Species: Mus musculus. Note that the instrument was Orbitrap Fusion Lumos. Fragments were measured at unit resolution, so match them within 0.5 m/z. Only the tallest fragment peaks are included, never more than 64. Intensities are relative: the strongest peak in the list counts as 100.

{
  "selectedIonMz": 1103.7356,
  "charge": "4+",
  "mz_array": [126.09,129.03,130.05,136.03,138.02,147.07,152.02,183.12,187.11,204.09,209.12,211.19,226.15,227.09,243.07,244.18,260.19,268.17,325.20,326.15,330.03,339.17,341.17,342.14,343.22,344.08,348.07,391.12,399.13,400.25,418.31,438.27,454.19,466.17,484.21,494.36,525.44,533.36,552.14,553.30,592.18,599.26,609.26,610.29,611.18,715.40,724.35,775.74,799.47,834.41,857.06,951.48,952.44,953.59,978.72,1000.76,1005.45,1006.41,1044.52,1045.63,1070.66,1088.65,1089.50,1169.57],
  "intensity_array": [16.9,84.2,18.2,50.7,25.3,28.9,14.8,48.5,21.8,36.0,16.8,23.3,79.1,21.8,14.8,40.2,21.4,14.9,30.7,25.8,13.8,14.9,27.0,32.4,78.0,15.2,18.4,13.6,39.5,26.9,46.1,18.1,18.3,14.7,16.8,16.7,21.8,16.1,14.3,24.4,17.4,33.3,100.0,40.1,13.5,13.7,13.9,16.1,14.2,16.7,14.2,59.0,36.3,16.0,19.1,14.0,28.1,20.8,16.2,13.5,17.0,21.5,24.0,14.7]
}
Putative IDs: no confident match